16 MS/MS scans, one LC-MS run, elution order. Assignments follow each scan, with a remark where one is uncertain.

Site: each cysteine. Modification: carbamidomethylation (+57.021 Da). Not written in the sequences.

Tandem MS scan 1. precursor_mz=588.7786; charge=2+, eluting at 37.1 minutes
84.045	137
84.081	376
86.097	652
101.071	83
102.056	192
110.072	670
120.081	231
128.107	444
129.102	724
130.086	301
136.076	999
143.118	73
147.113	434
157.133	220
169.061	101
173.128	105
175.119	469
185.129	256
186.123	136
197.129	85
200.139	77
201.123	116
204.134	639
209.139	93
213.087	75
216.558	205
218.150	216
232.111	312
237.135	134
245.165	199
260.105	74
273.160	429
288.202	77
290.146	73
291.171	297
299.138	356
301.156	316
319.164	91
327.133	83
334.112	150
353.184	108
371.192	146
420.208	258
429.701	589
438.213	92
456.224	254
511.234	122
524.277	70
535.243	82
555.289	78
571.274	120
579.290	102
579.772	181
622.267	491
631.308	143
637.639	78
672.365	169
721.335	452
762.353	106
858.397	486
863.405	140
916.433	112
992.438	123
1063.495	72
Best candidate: [Acetyl]-LYHVSDSEGK
Reliability: favoured
Precursor neutral mass: 1175.543 Da
Assigned peaks: imm(E-H2O) at 84.045, imm(K-NH3) at 84.081, imm(L/I) at 86.097, imm(E) at 102.056, imm(H) at 110.072, a1 at 128.107, y1-H2O at 129.102, y1-NH3 at 130.086, imm(Y) at 136.076, y1 at 147.113, y2-H2O at 186.123, y2 at 204.134, internal HV-CO at 209.139, internal HV at 237.135, a2 at 291.171, b2-H2O at 301.156, b2 at 319.164, y4 at 420.208, y8^2 at 429.701, b3-H2O at 438.213, b3 at 456.224, y9^2 at 511.234, b4 at 555.289, prec-H2O^2 at 579.772, y6 at 622.267, y7 at 721.335, y8 at 858.397

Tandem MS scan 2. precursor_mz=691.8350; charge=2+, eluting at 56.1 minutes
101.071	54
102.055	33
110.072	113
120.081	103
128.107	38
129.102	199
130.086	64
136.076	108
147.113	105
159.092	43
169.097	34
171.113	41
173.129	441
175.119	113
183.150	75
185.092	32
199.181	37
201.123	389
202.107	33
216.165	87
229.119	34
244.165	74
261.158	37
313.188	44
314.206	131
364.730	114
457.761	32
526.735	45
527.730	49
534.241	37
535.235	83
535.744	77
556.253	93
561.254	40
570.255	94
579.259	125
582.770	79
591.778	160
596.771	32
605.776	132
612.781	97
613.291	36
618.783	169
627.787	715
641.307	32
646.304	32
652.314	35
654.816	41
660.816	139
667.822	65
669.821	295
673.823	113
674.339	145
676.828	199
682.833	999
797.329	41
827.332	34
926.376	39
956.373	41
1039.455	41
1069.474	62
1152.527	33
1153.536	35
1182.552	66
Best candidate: TVIIEQSWGSPK with a calcium ion in place of two protons (+37.947 Da); the site is not settled
Reliability: probable
Precursor neutral mass: 1381.655 Da
Assigned peaks: imm(Q) at 101.071, y1-H2O at 129.102, y1-NH3 at 130.086, y1 at 147.113, imm(W) at 159.092, a2 at 173.129, b2 at 201.123, y2 at 244.165, y3-H2O at 313.188, b3 at 314.206, y9^2 at 535.235, y10-H2O^2 at 582.770, y10^2 at 591.778, y11^2 at 641.307, prec-H2O^2 at 682.833, y8 at 956.373, y9 at 1069.474, y10 at 1182.552

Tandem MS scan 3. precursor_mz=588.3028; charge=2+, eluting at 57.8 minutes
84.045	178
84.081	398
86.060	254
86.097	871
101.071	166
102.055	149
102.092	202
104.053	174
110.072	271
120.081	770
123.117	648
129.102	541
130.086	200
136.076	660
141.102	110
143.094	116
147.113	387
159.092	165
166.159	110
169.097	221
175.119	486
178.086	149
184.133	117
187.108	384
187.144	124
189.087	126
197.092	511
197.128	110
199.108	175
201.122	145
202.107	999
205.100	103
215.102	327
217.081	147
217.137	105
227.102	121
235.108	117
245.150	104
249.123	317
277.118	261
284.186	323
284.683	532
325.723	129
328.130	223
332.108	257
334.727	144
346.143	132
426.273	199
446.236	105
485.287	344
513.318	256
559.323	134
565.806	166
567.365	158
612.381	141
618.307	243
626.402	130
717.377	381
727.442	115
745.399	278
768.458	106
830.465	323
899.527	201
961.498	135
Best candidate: [Acetyl]-ATMLVENVEK
Reliability: favoured
Precursor neutral mass: 1174.591 Da
Assigned peaks: imm(E-H2O) at 84.045, imm(K-NH3) at 84.081, a1 at 86.060, imm(L/I) at 86.097, imm(E) at 102.055, imm(M) at 104.053, y1-H2O at 129.102, y1-NH3 at 130.086, y1 at 147.113, a2 at 187.108, b2-H2O at 197.092, b2 at 215.102, b3-H2O at 328.130, b3 at 346.143, y5 at 618.307, y6 at 717.377, y7 at 830.465, y8 at 961.498

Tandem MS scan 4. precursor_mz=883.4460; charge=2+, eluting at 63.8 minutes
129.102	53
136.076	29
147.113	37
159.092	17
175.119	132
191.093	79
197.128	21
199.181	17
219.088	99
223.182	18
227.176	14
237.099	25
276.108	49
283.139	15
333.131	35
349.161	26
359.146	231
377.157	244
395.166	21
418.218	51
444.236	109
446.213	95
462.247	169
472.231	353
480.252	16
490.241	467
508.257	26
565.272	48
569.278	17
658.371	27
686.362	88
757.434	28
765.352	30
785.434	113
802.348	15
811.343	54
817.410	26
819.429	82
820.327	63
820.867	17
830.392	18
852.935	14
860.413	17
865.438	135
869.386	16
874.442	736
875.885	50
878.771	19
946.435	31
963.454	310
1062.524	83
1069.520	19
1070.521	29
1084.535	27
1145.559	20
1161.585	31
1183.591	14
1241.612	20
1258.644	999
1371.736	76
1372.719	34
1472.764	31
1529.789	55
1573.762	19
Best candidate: [Acetyl]-HGGTIPVVPTAEFQDR
Reliability: probable
Formula: C78H120N22O25 | Theoretical neutral mass: 1764.8795 Da | Precursor neutral mass: 1764.877 Da
Assigned peaks: y1 at 175.119, internal PV at 197.128, b2-H2O at 219.088, b2 at 237.099, b3-H2O at 276.108, b4-H2O at 377.157, b4 at 395.166, b5-H2O at 490.241, b5 at 508.257, y4 at 565.272, y12^2 at 686.362, y6 at 765.352, b8-H2O at 785.434, prec-H2O^2 at 874.442, y8-NH3 at 946.435, y8 at 963.454, y9 at 1062.524, y10 at 1161.585, b12-H2O at 1183.591, y11-NH3 at 1241.612, y11 at 1258.644, y12 at 1371.736, y13 at 1472.764, y14 at 1529.789, b15-H2O at 1573.762

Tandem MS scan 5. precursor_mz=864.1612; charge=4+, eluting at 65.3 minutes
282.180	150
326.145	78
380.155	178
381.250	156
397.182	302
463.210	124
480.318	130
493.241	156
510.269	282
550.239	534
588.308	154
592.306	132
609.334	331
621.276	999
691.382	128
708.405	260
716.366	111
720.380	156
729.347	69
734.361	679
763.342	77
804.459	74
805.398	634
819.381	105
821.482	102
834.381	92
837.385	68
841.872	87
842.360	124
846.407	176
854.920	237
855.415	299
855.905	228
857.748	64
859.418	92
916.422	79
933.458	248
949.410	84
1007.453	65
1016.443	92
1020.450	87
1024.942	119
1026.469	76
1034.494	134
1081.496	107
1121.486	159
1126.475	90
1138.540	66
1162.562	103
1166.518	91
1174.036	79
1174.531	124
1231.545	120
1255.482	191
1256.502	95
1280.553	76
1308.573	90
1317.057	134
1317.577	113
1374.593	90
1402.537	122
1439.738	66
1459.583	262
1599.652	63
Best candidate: NNPAIVVIGNN[Deamidated]GQINYDHQNDGATQALASCQR
Reliability: probable
Formula: C142H225N47O52S | Theoretical neutral mass: 3452.6127 Da | Precursor neutral mass: 3452.616 Da
Assigned peaks: internal PAI at 282.180, b3 at 326.145, b4-NH3 at 380.155, internal PAIV at 381.250, b4 at 397.182, y3 at 463.210, internal PAIVV at 480.318, b5-NH3 at 493.241, b5 at 510.269, y4 at 550.239, b6-NH3 at 592.306, b6 at 609.334, y5 at 621.276, b7-NH3 at 691.382, b7 at 708.405, y6 at 734.361, b8-NH3 at 804.459, y7 at 805.398, b8 at 821.482, y8-NH3 at 916.422, y8 at 933.458, y18-NH3^2 at 1016.443, y18^2 at 1024.942, y9 at 1034.494, y19^2 at 1081.496, y11 at 1162.562, b22-NH3^2 at 1166.518, y21^2 at 1174.036, y21^2 isotope at 1174.531, y22^2 at 1231.545, y24-NH3^2 at 1308.573, y24^2 at 1317.057, y13-NH3 at 1374.593

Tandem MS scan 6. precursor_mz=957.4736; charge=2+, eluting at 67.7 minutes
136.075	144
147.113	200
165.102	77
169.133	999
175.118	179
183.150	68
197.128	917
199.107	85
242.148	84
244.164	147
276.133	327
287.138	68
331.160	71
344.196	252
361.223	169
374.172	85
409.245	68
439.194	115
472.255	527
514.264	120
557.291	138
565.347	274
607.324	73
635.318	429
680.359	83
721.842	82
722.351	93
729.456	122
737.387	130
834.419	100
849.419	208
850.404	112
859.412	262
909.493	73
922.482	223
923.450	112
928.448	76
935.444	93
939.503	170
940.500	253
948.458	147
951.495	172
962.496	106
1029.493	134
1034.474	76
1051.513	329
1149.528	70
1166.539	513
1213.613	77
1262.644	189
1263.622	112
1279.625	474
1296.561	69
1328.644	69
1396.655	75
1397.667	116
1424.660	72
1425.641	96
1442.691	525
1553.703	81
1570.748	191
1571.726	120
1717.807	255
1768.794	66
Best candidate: [Delta:H(2)C(2)]-AVFQYIDENQDRYVK
Reliability: probable
Theoretical neutral mass: 1912.9319 Da | Precursor neutral mass: 1912.933 Da
Assigned peaks: imm(Y) at 136.075, y1 at 147.113, a2 at 169.133, b2 at 197.128, internal FQ at 276.133, b3 at 344.196, y3 at 409.245, internal FQY at 439.194, b4 at 472.255, y4 at 565.347, a5 at 607.324, b5 at 635.318, y11^2 at 721.842, y13-H2O^2 at 850.404, y13^2 at 859.412, y7 at 922.482, prec-H2O^2 at 948.458, y8 at 1051.513, y9-NH3 at 1149.528, y9 at 1166.539, y10 at 1279.625, y11 at 1442.691, y12-NH3 at 1553.703, y12 at 1570.748, y13 at 1717.807

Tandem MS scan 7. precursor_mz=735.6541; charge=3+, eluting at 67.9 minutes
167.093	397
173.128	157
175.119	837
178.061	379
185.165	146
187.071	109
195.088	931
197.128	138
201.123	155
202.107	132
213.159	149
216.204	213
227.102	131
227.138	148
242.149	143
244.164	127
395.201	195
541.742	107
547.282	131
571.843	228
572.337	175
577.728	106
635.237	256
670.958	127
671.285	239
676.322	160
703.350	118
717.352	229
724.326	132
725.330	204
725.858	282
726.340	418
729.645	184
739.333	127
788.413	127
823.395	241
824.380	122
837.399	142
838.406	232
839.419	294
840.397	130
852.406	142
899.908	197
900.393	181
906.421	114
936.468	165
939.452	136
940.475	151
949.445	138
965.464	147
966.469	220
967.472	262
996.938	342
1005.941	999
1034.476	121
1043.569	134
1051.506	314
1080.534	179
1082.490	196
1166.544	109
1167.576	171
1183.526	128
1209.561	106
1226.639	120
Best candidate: GHPDLQGQPADDIFESIGDR with a calcium ion in place of two protons (+37.947 Da) (unlocalised)
Reliability: uncertain
Precursor neutral mass: 2203.940 Da
Assigned peaks: a2 at 167.093, y1 at 175.119, b2 at 195.088, y5 at 547.282, b11^2 at 577.728, b12^2 at 635.237, y18^3 at 670.958, y6 at 676.322, prec-H2O^3 at 729.645, y7 at 823.395, y15^2 at 824.380, y8 at 936.468, y18-H2O^2 at 996.938, y18^2 at 1005.941, y9-NH3 at 1034.476, y9 at 1051.506, y10 at 1166.544

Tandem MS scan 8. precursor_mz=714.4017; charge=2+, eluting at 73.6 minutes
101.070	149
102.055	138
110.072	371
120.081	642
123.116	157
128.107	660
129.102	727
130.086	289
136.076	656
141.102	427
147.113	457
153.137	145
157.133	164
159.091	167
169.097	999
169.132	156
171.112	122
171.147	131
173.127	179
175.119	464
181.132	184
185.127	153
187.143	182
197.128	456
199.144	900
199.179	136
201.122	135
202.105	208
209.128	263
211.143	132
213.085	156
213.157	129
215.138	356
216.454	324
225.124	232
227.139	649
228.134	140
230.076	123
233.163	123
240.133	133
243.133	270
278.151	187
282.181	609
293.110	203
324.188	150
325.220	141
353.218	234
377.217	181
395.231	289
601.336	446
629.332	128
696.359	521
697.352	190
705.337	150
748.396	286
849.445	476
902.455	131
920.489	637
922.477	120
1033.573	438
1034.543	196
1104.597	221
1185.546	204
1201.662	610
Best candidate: [Acetyl]-LAPALATGNTVVMK
Reliability: probable
Formula: C63H110N16O19S | Theoretical neutral mass: 1426.7854 Da | Precursor neutral mass: 1426.789 Da
Assigned peaks: a1 at 128.107, y1-H2O at 129.102, y1-NH3 at 130.086, y1 at 147.113, a2 at 199.144, b2-H2O at 209.128, b2 at 227.139, internal APA at 240.133, y2 at 278.151, internal PAL at 282.181, b3 at 324.188, internal APAL at 353.218, y3 at 377.217, b4 at 395.231, y12^2 at 601.336, y7 at 748.396, y8 at 849.445, y9 at 920.489, y10 at 1033.573, b11-NH3 at 1034.543, y11 at 1104.597, y12 at 1201.662

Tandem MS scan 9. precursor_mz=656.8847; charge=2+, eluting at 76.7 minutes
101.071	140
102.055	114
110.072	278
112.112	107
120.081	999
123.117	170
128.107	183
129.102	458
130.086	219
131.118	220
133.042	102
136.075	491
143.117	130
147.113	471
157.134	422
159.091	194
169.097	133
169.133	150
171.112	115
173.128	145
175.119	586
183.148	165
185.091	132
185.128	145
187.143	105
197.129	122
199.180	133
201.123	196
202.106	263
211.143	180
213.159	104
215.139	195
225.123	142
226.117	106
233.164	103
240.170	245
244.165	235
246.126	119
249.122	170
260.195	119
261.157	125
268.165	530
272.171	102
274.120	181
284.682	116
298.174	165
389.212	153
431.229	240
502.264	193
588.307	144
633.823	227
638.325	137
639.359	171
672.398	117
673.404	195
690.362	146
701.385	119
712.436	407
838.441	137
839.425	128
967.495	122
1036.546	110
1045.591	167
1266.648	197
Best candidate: [Delta:H(2)C(2)]-LQYAVPIINQK
Reliability: probable
Theoretical neutral mass: 1311.7551 Da | Precursor neutral mass: 1311.755 Da
Assigned peaks: imm(Q) at 101.071, a1 at 112.112, y1-H2O at 129.102, y1-NH3 at 130.086, imm(Y) at 136.075, y1 at 147.113, a2 at 240.170, b2 at 268.165, y3 at 389.212, b3 at 431.229, b4 at 502.264, y6 at 712.436, y9 at 1045.591

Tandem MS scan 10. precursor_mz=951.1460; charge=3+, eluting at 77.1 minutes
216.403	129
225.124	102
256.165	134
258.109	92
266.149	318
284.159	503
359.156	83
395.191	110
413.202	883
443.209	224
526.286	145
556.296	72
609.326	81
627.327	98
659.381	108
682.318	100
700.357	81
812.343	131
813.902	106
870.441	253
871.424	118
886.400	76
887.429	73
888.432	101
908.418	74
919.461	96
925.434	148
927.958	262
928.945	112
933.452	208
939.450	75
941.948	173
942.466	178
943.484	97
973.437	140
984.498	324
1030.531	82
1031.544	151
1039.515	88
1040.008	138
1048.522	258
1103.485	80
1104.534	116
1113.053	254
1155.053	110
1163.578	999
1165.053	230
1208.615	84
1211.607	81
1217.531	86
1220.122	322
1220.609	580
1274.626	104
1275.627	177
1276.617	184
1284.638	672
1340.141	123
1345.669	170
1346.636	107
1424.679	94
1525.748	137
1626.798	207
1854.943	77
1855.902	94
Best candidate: [Acetyl]-IQEITEQLDITTSEYEKEKLNER
Reliability: favoured
Precursor neutral mass: 2850.416 Da
Assigned peaks: a2 at 256.165, internal QE at 258.109, y4^2 at 266.149, b2 at 284.159, internal TEQ at 359.156, b3-H2O at 395.191, b3 at 413.202, b4 at 526.286, b5-H2O at 609.326, b5 at 627.327, y5 at 659.381, y13^2 at 813.902, y14^2 at 870.441, y15^2 at 927.958, y16^2 at 984.498, y17-H2O^2 at 1039.515, y17-NH3^2 at 1040.008, y17^2 at 1048.522, y18-NH3^2 at 1104.534, y18^2 at 1113.053, y19-NH3^2 at 1155.053, y19^2 at 1163.578, y9 at 1208.615, y20-NH3^2 at 1211.607, y20^2 at 1220.122, b21^2 at 1274.626, y21-H2O^2 at 1275.627, y21^2 at 1284.638, y22-NH3^2 at 1340.141, y11 at 1424.679, y12 at 1525.748, y13 at 1626.798

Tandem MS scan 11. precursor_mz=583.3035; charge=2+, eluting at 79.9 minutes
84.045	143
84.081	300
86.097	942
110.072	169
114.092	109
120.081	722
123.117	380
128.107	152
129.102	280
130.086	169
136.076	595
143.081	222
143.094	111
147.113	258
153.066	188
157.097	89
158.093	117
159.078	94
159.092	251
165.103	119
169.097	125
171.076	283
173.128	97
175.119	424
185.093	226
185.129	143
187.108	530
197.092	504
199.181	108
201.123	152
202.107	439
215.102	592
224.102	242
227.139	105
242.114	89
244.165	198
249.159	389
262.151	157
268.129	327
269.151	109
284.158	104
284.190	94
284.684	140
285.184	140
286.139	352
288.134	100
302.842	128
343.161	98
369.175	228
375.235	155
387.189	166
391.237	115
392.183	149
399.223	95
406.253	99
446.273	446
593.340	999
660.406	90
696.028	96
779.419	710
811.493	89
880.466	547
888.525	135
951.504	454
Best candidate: [Delta:H(2)C(2)]-TSATWFALSR
Reliability: probable
Theoretical neutral mass: 1164.5928 Da | Precursor neutral mass: 1164.592 Da
Assigned peaks: imm(L/I) at 86.097, imm(F) at 120.081, y1-NH3 at 158.093, internal SA at 159.078, imm(W) at 159.092, internal LS-CO at 173.128, y1 at 175.119, internal AL at 185.129, a2 at 187.108, b2-H2O at 197.092, internal LS at 201.123, b2 at 215.102, y2 at 262.151, b3-H2O at 268.129, b3 at 286.139, internal TW at 288.134, b4-H2O at 369.175, y3 at 375.235, b4 at 387.189, y4 at 446.273, y5 at 593.340, y6 at 779.419, y7 at 880.466, y8 at 951.504

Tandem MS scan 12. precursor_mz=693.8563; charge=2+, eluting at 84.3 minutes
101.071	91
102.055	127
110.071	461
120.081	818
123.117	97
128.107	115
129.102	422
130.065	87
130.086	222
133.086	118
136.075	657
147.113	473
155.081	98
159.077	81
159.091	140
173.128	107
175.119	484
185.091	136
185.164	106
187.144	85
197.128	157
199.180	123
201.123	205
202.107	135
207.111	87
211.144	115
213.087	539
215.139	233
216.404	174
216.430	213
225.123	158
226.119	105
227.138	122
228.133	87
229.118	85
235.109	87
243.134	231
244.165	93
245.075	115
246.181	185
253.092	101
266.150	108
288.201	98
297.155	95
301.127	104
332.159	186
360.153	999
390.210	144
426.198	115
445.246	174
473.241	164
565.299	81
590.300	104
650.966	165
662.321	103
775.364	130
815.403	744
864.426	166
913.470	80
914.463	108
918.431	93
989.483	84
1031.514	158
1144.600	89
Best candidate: [Delta:H(2)C(2)]-EGFLVPQAEWGK
Reliability: probable
Theoretical neutral mass: 1385.6980 Da | Precursor neutral mass: 1385.698 Da
Assigned peaks: imm(Q) at 101.071, imm(E) at 102.055, imm(F) at 120.081, y1-H2O at 129.102, y1-NH3 at 130.086, y1 at 147.113, imm(W) at 159.091, a2 at 185.091, b2 at 213.087, internal PQA at 297.155, a3 at 332.159, b3 at 360.153, y3 at 390.210, internal PQAE at 426.198, a4 at 445.246, b4 at 473.241, y5 at 590.300, y7 at 815.403, y8 at 914.463

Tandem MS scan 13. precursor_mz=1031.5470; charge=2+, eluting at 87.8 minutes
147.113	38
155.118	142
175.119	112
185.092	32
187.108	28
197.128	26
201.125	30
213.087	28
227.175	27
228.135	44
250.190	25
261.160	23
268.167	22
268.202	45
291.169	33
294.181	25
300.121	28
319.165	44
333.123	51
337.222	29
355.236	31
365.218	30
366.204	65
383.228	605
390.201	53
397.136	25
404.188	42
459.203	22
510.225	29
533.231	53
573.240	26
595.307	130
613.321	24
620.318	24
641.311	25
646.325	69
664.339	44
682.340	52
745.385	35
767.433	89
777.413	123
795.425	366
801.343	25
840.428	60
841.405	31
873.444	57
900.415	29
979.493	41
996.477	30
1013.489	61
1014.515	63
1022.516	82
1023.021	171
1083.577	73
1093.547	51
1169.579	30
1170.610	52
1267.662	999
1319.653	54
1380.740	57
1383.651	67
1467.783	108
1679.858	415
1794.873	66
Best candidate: [Delta:H(2)C(2)]-KLDPDSIPSPIQVIENDR
Reliability: probable
Theoretical neutral mass: 2061.0742 Da | Precursor neutral mass: 2061.079 Da
Assigned peaks: b1 at 155.118, y1 at 175.119, internal PS at 185.092, internal SI at 201.125, internal DP at 213.087, internal QV at 228.135, b2-H2O at 250.190, b2 at 268.202, internal PDS at 300.121, a3 at 355.236, b3-H2O at 365.218, b3-NH3 at 366.204, b3 at 383.228, y3 at 404.188, y4 at 533.231, b5 at 595.307, b6 at 682.340, y6 at 745.385, a7 at 767.433, b7-H2O at 777.413, b7 at 795.425, y15^2 at 840.428, y7 at 873.444, prec-NH3^2 at 1023.021, y9 at 1083.577, y10 at 1170.610, y11 at 1267.662, y12 at 1380.740, y13 at 1467.783, y15 at 1679.858, y16 at 1794.873

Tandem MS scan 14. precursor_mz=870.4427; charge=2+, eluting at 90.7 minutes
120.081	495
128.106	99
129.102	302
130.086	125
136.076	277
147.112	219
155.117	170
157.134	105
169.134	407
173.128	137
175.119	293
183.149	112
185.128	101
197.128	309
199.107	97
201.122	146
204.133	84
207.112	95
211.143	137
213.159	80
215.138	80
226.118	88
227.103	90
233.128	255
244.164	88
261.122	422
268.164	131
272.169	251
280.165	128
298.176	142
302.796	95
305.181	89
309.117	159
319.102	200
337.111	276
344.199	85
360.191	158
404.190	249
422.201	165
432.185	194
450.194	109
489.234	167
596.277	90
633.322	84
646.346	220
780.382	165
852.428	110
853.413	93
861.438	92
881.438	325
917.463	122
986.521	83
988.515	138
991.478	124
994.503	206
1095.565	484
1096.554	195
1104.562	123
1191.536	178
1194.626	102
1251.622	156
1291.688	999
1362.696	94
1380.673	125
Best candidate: [Acetyl]-AFVEFLTDEIKEEK
Reliability: outside chance
Precursor neutral mass: 1738.871 Da
Assigned peaks: imm(F) at 120.081, y1-H2O at 129.102, y1-NH3 at 130.086, y1 at 147.112, a2 at 233.128, b2 at 261.122, b3 at 360.191, b4 at 489.234, prec-H2O^2 at 861.438, y8 at 991.478, y9 at 1104.562, y10 at 1251.622, y11-H2O at 1362.696, y11 at 1380.673

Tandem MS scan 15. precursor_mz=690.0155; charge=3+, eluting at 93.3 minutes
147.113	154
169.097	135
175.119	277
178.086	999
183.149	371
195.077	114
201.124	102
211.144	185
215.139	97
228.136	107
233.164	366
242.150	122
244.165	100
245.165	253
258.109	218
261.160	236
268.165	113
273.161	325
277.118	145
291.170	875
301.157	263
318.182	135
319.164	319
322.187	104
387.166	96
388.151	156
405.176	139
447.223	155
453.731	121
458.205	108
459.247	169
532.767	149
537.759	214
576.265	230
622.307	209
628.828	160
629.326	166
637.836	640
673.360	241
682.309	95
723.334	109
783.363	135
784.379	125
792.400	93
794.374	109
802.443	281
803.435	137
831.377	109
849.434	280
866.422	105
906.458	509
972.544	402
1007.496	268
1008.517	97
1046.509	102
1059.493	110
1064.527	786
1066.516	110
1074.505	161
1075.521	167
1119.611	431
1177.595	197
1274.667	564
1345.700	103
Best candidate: [Acetyl]-YLQEFAPLGTGGGLYHFR
Reliability: probable
Formula: C98H138N24O26 | Theoretical neutral mass: 2067.0214 Da | Precursor neutral mass: 2067.025 Da
Assigned peaks: internal AP at 169.097, y1 at 175.119, a1 at 178.086, internal PL-CO at 183.149, internal PL at 211.144, internal GGL at 228.136, internal LQ at 242.150, internal QE at 258.109, internal PLG at 268.165, internal EF at 277.118, a2 at 291.170, b2-H2O at 301.157, b2 at 319.164, y2 at 322.187, internal QEF-H2O at 387.166, internal QEF at 405.176, b3 at 447.223, y8^2 at 453.731, y3 at 459.247, y10^2 at 532.767, b4 at 576.265, y4 at 622.307, y12-H2O^2 at 628.828, y12-NH3^2 at 629.326, y12^2 at 637.836, y13^2 at 673.360, b5 at 723.334, b6 at 794.374, y7 at 849.434, y16-H2O^2 at 866.422, y8 at 906.458, y9 at 1007.496, y10-H2O at 1046.509, y10 at 1064.527, y11 at 1177.595, y12 at 1274.667, y13 at 1345.700

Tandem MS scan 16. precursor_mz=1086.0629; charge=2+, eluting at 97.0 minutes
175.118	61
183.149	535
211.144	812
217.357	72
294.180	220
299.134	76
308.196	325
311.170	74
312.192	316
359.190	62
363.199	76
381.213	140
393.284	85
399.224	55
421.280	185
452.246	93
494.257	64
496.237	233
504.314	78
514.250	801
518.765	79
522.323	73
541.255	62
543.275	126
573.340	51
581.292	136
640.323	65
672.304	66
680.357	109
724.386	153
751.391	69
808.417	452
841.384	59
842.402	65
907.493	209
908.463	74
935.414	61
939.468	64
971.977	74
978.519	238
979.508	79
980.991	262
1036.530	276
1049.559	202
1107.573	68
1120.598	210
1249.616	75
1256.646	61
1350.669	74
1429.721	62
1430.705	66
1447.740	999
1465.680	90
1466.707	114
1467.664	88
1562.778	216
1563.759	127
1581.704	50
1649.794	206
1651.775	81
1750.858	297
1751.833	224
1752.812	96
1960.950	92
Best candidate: [Delta:H(2)C(2)]-LAPITSDPTEAAAVGAVEASFK
Reliability: probable
Theoretical neutral mass: 2170.1158 Da | Precursor neutral mass: 2170.111 Da
Assigned peaks: a2 at 183.149, b2 at 211.144, y2 at 294.180, b3 at 308.196, internal PIT at 312.192, y3-H2O at 363.199, y3 at 381.213, a4 at 393.284, internal PITS at 399.224, b4 at 421.280, y4 at 452.246, b5-H2O at 504.314, internal PITSD at 514.250, b5 at 522.323, y5 at 581.292, y6 at 680.357, b7 at 724.386, y7 at 751.391, y8 at 808.417, y9 at 907.493, y20-H2O^2 at 971.977, y10 at 978.519, y20^2 at 980.991, y11 at 1049.559, y12 at 1120.598, y14 at 1350.669, y15-H2O at 1429.721, y15-NH3 at 1430.705, y15 at 1447.740, y16 at 1562.778, y17 at 1649.794, y18 at 1750.858

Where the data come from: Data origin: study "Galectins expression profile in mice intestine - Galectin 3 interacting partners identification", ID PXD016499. Source organism: Mus musculus. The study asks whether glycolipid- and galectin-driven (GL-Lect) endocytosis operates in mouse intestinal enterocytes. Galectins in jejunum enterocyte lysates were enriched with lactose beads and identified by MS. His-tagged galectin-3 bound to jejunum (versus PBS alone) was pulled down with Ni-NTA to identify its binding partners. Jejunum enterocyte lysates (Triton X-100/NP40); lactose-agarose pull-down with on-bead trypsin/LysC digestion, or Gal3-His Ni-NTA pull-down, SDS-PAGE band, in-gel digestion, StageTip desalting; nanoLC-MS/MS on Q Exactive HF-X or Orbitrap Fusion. Sample details: strain: C57BL/6; material: jejunum enterocytes. Digestion of the proteins employed trypsin. How were the ions fragmented? By HCD.